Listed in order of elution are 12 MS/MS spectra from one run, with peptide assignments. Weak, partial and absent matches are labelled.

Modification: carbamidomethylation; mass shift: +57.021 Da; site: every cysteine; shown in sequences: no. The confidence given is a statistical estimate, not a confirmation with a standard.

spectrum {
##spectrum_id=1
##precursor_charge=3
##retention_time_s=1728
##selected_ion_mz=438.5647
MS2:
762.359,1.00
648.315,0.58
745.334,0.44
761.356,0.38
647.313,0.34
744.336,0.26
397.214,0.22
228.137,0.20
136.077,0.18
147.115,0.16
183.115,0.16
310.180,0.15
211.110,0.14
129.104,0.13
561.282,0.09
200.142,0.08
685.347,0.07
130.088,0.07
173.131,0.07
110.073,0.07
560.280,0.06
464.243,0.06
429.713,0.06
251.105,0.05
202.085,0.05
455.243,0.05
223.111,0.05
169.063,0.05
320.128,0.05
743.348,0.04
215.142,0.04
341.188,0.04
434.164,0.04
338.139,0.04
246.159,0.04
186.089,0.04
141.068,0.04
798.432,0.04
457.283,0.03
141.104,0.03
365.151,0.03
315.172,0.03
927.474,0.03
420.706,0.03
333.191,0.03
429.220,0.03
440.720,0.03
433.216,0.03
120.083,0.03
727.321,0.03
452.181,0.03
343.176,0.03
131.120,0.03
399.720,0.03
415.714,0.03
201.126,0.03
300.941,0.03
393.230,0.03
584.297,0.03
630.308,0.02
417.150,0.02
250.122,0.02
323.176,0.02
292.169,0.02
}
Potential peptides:
#1 ANSIEITNHGTR picked at isotope +1 (confidence 0.75)
Peak annotations: 685.347 [y(6)], 110.073 [immonium H], 464.243 [y(8)²⁺], 169.063 [b(2)-NH3], 186.089 [b(2)], 798.432 [y(7)], 927.474 [y(8)], 333.191 [y(3)], 343.176 [y(6)²⁺], 399.720 [y(7)²⁺], 584.297 [y(5)]

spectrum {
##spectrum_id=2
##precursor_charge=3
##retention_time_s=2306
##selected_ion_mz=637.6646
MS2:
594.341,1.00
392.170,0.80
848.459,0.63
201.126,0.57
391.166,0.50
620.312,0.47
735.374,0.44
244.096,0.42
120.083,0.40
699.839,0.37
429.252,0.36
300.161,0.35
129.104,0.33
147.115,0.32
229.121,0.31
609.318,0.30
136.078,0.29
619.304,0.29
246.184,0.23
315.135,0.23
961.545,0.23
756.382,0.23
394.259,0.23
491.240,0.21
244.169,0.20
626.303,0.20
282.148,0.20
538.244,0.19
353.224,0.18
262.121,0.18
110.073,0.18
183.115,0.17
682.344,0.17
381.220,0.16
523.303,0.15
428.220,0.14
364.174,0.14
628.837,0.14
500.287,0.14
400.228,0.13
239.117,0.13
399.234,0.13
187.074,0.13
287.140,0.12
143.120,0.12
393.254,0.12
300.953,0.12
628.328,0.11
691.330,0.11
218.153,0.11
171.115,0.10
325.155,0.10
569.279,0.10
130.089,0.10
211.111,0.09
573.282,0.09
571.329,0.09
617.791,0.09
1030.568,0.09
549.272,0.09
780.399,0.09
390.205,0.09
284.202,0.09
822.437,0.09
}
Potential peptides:
#1 EVAVIFNNNSGGHAAPNAK picked at isotope +1 (confidence 0.99)
Modified residues: none; Monoisotopic mass: 1908.9442 Da
Peak annotations: 201.126 [a(2)], 120.083 [immonium F], 699.839 [y(14)²⁺], 429.252 [y(4)], 300.161 [b(3)], 129.104 [y(1)-H2O], 147.115 [y(1)], 229.121 [b(2)], 756.382 [y(15)²⁺], 626.303 [y(13)²⁺], 282.148 [b(3)-H2O], 110.073 [immonium H], 381.220 [b(4)-H2O], 500.287 [y(5)], 399.234 [b(4)], 691.330 [y(14)-NH3²⁺], 218.153 [y(2)], 569.279 [y(12)²⁺], 130.089 [y(1)-NH3], 211.111 [b(2)-H2O], 571.329 [y(6)], 617.791 [y(13)-NH3²⁺], 284.202 [AVI internal], 822.437 [y(9)]

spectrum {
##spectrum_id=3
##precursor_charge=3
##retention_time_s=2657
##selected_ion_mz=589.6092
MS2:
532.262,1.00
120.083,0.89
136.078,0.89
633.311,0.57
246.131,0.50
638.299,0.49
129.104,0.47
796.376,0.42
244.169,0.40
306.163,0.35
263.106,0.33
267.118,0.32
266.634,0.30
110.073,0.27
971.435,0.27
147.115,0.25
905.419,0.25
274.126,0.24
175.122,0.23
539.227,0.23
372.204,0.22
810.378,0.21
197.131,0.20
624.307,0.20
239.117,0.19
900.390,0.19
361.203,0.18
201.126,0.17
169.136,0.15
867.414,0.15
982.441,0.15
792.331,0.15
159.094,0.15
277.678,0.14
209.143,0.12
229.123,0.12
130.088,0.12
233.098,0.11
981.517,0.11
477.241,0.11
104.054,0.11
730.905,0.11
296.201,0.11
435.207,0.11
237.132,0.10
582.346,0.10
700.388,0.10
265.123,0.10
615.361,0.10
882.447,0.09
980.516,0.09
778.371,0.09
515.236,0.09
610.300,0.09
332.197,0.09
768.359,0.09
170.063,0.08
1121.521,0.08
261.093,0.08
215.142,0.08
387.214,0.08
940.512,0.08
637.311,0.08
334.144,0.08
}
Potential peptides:
#1 THN[Deamidated]QGVFDAYTPEMR (confidence 0.80)
#2 THNQ[Deamidated]GVFDAYTPEMR (confidence 0.15)
Peak annotations for the first candidate: 532.262 [y(4)], 120.083 [immonium F], 136.078 [immonium Y], 633.311 [y(5)], 638.299 [b(6)], 796.376 [y(6)], 306.163 [y(2)], 263.106 [FD internal], 266.634 [y(4)²⁺], 110.073 [immonium H], 971.435 [b(9)], 175.122 [y(1)], 539.227 [b(5)], 239.117 [b(2)], 900.390 [b(8)], 867.414 [y(7)], 982.441 [y(8)], 233.098 [EM-CO internal], 104.054 [immonium M], 435.207 [y(3)], 265.123 [YT internal], 778.371 [y(6)-H2O], 515.236 [y(4)-NH3], 610.300 [a(6)], 261.093 [EM internal], 334.144 [FDA internal]

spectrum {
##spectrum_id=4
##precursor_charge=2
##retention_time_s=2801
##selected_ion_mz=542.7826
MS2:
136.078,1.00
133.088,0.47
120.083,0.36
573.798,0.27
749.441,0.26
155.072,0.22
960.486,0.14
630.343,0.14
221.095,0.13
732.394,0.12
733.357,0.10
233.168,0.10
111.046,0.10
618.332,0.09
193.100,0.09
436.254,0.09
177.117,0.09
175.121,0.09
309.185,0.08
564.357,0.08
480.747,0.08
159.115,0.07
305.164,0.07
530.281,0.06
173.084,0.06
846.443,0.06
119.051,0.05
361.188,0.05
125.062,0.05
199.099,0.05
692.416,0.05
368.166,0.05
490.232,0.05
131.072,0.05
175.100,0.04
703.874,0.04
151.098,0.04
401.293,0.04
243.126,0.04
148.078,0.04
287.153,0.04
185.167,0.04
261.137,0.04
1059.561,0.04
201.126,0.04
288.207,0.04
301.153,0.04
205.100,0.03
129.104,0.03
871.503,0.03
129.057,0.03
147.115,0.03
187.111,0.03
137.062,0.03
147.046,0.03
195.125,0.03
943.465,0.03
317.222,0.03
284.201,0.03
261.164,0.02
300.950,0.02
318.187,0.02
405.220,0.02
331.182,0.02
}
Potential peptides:
#1 N[Deamidated]GYGQYLLR (confidence 0.90)
Modified residues: deamidation on N1; Monoisotopic mass: 1083.5349 Da; Precursor error: +14.5 ppm
Peak annotations: 136.078 [immonium Y], 749.441 [y(6)], 175.121 [y(1)], 564.357 [y(4)], 692.416 [y(5)], 401.293 [y(3)], 288.207 [y(2)], 405.220 [QYL internal]

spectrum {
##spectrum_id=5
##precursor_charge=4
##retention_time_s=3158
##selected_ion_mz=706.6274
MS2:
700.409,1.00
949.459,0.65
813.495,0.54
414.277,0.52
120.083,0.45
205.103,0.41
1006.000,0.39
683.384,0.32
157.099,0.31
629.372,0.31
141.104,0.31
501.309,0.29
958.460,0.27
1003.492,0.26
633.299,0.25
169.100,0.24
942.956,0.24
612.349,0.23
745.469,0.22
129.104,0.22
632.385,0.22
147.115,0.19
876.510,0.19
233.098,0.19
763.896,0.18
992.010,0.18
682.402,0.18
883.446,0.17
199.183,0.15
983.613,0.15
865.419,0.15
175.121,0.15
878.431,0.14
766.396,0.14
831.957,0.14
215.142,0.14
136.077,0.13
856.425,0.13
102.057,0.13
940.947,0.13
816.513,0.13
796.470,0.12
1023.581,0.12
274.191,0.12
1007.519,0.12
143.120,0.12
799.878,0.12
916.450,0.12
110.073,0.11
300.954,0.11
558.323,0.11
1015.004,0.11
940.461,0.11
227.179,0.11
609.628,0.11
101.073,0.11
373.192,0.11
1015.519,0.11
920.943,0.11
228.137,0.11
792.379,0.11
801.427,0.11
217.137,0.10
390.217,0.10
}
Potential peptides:
#1 APFGGGVHTPELHSD[Dehydrated]NLEGLIAQSPGIK (confidence 0.15)
#2 APFGGGVHT[Dehydrated]PELHSDNLEGLIAQSPGIK (confidence 0.10)
#3 APFGGGVHTPELHS[Dehydrated]DNLEGLIAQSPGIK (confidence 0.05)
#4 APFGGGVHTPE[Dehydrated]LHSDNLEGLIAQSPGIK (confidence 0.05)
Peak annotations for the first candidate: 700.409 [y(7)], 949.459 [b(19)²⁺], 813.495 [y(8)], 414.277 [y(4)], 120.083 [immonium F], 1006.000 [b(20)²⁺], 683.384 [y(7)-NH3], 157.099 [GV internal], 629.372 [y(6)], 141.104 [a(2)], 501.309 [y(5)], 169.100 [b(2)], 612.349 [y(6)-NH3], 129.104 [y(1)-H2O], 147.115 [y(1)], 682.402 [y(7)-H2O], 199.183 [LI-CO internal], 856.425 [b(17)²⁺], 102.057 [immonium E], 940.947 [b(19)-NH3²⁺], 796.470 [y(8)-NH3], 799.878 [b(16)²⁺], 110.073 [immonium H], 940.461 [b(19)-H2O²⁺], 227.179 [LI internal], 101.073 [immonium Q], 373.192 [b(4)], 920.943 [b(18)²⁺], 228.137 [NL internal]

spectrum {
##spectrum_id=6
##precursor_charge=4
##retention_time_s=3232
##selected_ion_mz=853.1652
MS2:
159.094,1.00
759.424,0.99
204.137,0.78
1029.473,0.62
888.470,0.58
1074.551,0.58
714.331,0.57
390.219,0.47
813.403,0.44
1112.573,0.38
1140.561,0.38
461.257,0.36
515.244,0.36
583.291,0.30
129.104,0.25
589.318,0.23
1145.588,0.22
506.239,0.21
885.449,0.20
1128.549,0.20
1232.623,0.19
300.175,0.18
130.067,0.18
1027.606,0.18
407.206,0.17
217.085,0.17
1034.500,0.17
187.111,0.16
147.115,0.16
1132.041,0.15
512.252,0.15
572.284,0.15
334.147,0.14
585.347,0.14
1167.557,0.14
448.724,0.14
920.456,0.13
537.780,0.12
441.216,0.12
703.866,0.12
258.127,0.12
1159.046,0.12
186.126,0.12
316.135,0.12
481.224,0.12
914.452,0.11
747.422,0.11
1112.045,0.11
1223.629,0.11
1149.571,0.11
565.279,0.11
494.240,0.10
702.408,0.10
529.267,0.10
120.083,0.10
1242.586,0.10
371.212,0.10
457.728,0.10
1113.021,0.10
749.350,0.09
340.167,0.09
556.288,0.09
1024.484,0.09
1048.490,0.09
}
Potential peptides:
#1 TTHTAAMVTDVGGVDDKSFNQSAWEGLQAWGK picked at isotope +2 (confidence 0.99)
Modified residues: none; Monoisotopic mass: 3406.5888 Da
Peak annotations: 159.094 [immonium W], 759.424 [y(7)], 204.137 [y(2)], 1029.473 [b(10)], 888.470 [y(8)], 1074.551 [y(9)], 714.331 [b(7)], 390.219 [y(3)], 813.403 [b(8)], 1140.561 [y(21)²⁺], 461.257 [y(4)], 515.244 [b(10)²⁺], 583.291 [b(6)], 129.104 [y(1)-H2O], 589.318 [y(5)], 1145.588 [y(10)], 506.239 [b(10)-H2O²⁺], 1128.549 [b(11)], 1232.623 [y(11)], 407.206 [b(8)²⁺], 217.085 [TD internal], 187.111 [y(2)-NH3], 147.115 [y(1)], 1132.041 [b(22)²⁺], 512.252 [b(5)], 1167.557 [b(23)²⁺], 448.724 [b(9)-H2O²⁺], 537.780 [y(9)²⁺], 441.216 [b(4)], 258.127 [AW internal], 1159.046 [b(23)-NH3²⁺], 186.126 [y(2)-H2O], 316.135 [WE internal], 914.452 [b(9)], 1112.045 [y(20)²⁺], 565.279 [b(6)-H2O], 494.240 [b(5)-H2O], 702.408 [y(6)], 529.267 [y(9)-NH3²⁺], 120.083 [immonium F], 1242.586 [b(13)], 457.728 [b(9)²⁺], 340.167 [b(3)], 1024.484 [b(20)²⁺]

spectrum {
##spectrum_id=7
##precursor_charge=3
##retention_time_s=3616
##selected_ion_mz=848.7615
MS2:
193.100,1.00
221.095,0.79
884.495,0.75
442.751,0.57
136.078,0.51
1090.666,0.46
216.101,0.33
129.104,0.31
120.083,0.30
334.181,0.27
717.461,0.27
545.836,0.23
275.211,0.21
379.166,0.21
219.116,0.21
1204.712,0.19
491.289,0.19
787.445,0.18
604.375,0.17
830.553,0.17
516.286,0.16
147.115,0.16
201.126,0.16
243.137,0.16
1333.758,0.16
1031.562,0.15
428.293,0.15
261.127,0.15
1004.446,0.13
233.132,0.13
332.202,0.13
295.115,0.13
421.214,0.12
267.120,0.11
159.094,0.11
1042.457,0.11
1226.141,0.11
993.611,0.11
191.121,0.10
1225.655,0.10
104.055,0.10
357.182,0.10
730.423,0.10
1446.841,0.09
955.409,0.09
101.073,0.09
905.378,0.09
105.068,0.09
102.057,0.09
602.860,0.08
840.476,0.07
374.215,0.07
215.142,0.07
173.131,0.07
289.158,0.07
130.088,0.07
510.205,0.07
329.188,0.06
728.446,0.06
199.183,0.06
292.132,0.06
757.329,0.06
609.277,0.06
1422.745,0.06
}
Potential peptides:
#1 MKYTMNWDLESIFPGGSASPALK picked at isotope +1 (confidence 0.85)
Modified residues: none; Monoisotopic mass: 2542.2236 Da
Peak annotations: 884.495 [y(10)], 442.751 [y(10)²⁺], 136.078 [immonium Y], 216.101 [GSA internal], 129.104 [y(1)-H2O], 120.083 [immonium F], 787.445 [y(9)], 516.286 [y(11)²⁺], 147.115 [y(1)], 1031.562 [y(11)], 428.293 [y(4)], 159.094 [immonium W], 104.055 [immonium M], 730.423 [y(8)], 102.057 [immonium E], 130.088 [y(1)-NH3], 510.205 [YTMN internal]

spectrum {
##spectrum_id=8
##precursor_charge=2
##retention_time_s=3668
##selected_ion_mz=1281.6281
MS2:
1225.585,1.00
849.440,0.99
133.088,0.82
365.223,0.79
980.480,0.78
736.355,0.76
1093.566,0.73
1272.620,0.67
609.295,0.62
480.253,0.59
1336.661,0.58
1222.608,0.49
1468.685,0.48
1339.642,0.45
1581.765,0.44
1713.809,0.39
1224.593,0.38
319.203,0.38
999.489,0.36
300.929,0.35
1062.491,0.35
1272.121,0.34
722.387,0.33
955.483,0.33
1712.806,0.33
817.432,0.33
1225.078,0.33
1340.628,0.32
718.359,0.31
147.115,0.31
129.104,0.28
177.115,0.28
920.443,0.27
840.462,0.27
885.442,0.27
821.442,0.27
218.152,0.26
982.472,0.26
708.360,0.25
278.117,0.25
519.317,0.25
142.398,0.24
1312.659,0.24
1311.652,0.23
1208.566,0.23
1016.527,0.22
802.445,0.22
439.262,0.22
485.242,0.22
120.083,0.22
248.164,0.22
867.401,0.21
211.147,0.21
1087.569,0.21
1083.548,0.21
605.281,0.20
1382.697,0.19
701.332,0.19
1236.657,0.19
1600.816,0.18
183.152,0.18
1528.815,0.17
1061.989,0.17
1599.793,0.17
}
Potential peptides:
#1 LPLDCHLMIENPENYIEDFAK picked at isotope +1 (confidence 0.99)
Modified residues: only the fixed ones; Monoisotopic mass: 2560.1978 Da
Peak annotations: 1225.585 [y(10)], 849.440 [b(7)], 365.223 [y(3)], 980.480 [b(8)], 736.355 [b(6)], 1093.566 [b(9)], 1272.620 [p-NH3²⁺], 609.295 [y(5)], 480.253 [y(4)], 1336.661 [b(11)], 1222.608 [b(10)], 1468.685 [y(12)], 1339.642 [y(11)], 1581.765 [y(13)], 1713.809 [y(14) 13C], 1224.593 [y(20)²⁺], 999.489 [y(8)], 1062.491 [y(17)²⁺ 13C], 1272.121 [p-H2O²⁺], 722.387 [y(6)], 1712.806 [y(14)], 147.115 [y(1)], 129.104 [y(1)-H2O], 920.443 [b(15)²⁺], 885.442 [y(7)], 821.442 [a(7)], 218.152 [y(2)], 982.472 [y(8)-NH3], 708.360 [b(12)-H2O²⁺], 278.117 [NY internal], 1208.566 [y(10)-NH3], 439.262 [b(4)], 120.083 [immonium F], 211.147 [b(2)], 183.152 [a(2)], 1061.989 [y(17)²⁺]

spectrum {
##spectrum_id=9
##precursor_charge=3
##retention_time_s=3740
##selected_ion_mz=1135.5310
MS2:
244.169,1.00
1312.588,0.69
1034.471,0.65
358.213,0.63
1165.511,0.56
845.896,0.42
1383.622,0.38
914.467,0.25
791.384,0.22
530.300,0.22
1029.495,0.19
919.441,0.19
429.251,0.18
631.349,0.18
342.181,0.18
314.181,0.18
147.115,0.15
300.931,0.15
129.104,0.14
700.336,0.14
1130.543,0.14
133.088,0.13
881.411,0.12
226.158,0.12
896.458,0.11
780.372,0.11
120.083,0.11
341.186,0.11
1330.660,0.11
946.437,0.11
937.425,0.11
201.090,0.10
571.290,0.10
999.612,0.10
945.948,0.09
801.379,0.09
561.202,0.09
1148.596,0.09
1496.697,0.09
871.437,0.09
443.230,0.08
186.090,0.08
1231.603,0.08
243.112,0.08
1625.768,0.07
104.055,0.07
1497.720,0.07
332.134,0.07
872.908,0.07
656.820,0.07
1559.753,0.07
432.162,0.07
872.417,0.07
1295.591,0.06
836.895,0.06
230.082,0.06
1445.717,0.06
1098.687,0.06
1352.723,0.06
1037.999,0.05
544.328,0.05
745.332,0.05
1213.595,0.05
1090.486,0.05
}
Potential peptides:
#1 GQGVTQETLDTTVDNM[Oxidation]AELAFMDQCTTANPK picked at isotope +2 (confidence 0.98)
Modified residues: oxidation on M16; Monoisotopic mass: 3401.5061 Da
Peak annotations: 244.169 [y(2)], 1312.588 [y(11)], 1034.471 [y(9)], 358.213 [y(3)], 1165.511 [y(10)], 1383.622 [y(12)], 914.467 [b(9)], 791.384 [y(7)], 530.300 [y(5)], 1029.495 [b(10)], 919.441 [y(8)], 429.251 [y(4)], 631.349 [y(6)], 342.181 [b(4)], 147.115 [y(1)], 129.104 [y(1)-H2O], 700.336 [b(7)], 1130.543 [b(11)], 226.158 [y(2)-H2O], 896.458 [b(9)-H2O], 120.083 [immonium F], 341.186 [y(3)-NH3], 1330.660 [b(13)], 201.090 [AE internal], 571.290 [b(6)], 801.379 [b(8)], 1496.697 [y(13)], 443.230 [b(5)], 186.090 [b(2)], 1231.603 [b(12)], 243.112 [b(3)], 104.055 [immonium M], 1559.753 [b(15)], 230.082 [DN internal], 1213.595 [b(12)-H2O]

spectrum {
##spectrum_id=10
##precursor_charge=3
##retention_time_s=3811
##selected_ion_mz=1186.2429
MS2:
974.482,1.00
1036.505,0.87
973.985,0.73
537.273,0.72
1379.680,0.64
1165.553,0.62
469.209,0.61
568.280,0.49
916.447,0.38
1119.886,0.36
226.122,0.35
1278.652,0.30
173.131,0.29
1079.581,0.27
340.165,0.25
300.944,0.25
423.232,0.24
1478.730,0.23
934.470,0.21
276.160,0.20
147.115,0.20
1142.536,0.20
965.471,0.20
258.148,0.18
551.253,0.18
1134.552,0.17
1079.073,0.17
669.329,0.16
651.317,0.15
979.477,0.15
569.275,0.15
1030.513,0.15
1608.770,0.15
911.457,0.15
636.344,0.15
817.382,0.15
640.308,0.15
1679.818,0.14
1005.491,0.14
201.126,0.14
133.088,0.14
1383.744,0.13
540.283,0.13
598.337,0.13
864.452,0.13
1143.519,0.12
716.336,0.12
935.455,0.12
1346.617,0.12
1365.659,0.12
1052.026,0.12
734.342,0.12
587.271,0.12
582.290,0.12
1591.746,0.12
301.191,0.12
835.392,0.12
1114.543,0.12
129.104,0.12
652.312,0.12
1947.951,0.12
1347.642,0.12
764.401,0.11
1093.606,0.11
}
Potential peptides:
#1 ASGIEEFTVAETEMLPQNEVTLEGDDLVNFEK picked at isotope +2 (confidence 0.60)
#2 ASGIEEFTVAETEMLPQN[Deamidated]EVTLEGDDLVNFEK picked at isotope +1 (confidence 0.30)
#3 ASGIEEFTVAETEMLPQ[Deamidated]NEVTLEGDDLVNFEK picked at isotope +1 (confidence 0.05)
Peak annotations for the first candidate: 974.482 [y(17)²⁺ 13C], 1036.505 [y(9)], 973.985 [y(17)²⁺], 537.273 [y(4)], 1379.680 [y(12)], 1165.553 [y(10)], 469.209 [PQNE internal], 568.280 [PQNEV internal], 916.447 [b(9)-H2O], 226.122 [PQ internal], 1278.652 [y(11)], 173.131 [TV-CO internal], 340.165 [PQN internal], 423.232 [y(3)], 1478.730 [y(13)], 934.470 [b(9)], 276.160 [y(2)], 147.115 [y(1)], 965.471 [y(17)-NH3²⁺], 258.148 [y(2)-H2O], 1134.552 [b(11)], 669.329 [PQNEVT internal], 979.477 [y(8)], 1030.513 [y(18)²⁺], 1608.770 [b(15)], 636.344 [y(5)], 817.382 [b(8)-H2O], 1005.491 [b(10)], 201.126 [TV internal], 864.452 [y(7)], 716.336 [b(7)-H2O], 1346.617 [b(13)-H2O], 734.342 [b(7)], 587.271 [b(6)], 835.392 [b(8)], 129.104 [y(1)-H2O], 1947.951 [b(18)]

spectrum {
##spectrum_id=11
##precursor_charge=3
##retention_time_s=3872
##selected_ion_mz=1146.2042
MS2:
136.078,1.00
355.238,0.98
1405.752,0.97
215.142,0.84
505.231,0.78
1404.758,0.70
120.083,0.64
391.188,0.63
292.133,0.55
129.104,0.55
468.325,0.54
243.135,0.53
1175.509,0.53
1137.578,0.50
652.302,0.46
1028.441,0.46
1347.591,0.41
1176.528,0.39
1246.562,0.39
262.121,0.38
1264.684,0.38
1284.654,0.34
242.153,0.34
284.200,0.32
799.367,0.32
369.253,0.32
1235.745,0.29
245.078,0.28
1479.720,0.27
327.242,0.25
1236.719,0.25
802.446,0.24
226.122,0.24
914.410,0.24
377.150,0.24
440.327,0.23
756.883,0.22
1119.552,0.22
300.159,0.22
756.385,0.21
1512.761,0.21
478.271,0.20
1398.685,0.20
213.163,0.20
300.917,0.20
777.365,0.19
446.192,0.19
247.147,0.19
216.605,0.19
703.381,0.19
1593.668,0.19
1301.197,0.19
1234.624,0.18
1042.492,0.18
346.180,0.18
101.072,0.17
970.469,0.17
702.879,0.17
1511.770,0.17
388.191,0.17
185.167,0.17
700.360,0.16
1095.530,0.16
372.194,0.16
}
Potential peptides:
#1 EIYQNFDKVFNLQTTDMTAFNDFFNKED picked at isotope +2 (confidence 0.80)
#2 EIYQNFDKVFNLQ[Deamidated]TTDMTAFNDFFNKED picked at isotope +1 (confidence 0.05)
Peak annotations for the first candidate: 136.078 [immonium Y], 215.142 [a(2)], 505.231 [y(4)], 120.083 [immonium F], 391.188 [y(3)], 292.133 [YQ internal], 243.135 [b(2)], 1175.509 [y(9)], 1137.578 [b(9)], 652.302 [y(5)], 1028.441 [y(8)], 1347.591 [y(11)], 1246.562 [y(10)], 262.121 [NF internal], 1284.654 [b(10)], 242.153 [LQ internal], 799.367 [y(6)], 245.078 [y(2)-H2O], 914.410 [y(7)], 377.150 [NFD internal], 756.883 [b(12)²⁺ 13C], 1119.552 [b(9)-H2O], 756.385 [b(12)²⁺], 1512.761 [b(12) 13C], 1398.685 [b(11)], 777.365 [b(6)-H2O], 446.192 [QTTD internal], 247.147 [VF internal], 1593.668 [y(13)], 101.072 [immonium Q], 970.469 [b(16)-NH3²⁺], 1511.770 [b(12)], 388.191 [b(3)-H2O], 372.194 [NKE internal]

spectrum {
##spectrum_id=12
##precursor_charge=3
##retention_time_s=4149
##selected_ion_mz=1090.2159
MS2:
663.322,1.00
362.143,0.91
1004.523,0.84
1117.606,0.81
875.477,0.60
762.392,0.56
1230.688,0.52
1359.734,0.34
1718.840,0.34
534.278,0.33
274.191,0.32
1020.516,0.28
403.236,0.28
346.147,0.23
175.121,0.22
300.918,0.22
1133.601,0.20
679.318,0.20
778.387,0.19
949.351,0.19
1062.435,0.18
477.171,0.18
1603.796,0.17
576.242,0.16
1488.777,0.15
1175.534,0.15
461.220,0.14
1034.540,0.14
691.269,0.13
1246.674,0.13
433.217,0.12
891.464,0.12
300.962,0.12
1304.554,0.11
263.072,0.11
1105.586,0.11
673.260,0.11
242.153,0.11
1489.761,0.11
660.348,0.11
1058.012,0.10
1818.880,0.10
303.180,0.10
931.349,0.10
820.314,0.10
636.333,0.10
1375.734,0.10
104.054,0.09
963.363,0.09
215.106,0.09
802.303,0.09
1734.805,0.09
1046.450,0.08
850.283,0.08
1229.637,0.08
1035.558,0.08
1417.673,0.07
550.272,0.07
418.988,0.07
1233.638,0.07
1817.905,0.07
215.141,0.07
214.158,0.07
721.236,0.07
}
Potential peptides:
#1 SIGGYTVPQ[Deamidated]ESAGVEVSMGALQAGDLLFWGAR picked at isotope +1 (confidence 0.30)
#2 SIGGYTVPQESAGVEVSMGALQAGDLLFWGAR picked at isotope +2 (confidence 0.25)
Peak annotations for the first candidate: 175.121 [y(1)], 1034.540 [y(9)], 1105.586 [y(10)], 660.348 [b(7)-H2O], 303.180 [y(3)], 636.333 [y(5)], 104.054 [immonium M], 1233.638 [y(11)]

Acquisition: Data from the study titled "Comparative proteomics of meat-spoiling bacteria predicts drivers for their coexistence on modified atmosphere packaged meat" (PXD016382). Sample details: material: bacterial cells; medium: meat simulation medium; time: exponential growth phase. Protease for the digest: trypsin. The mass spectrometer used was Q Exactive HF-X, with HCD as the fragmentation method.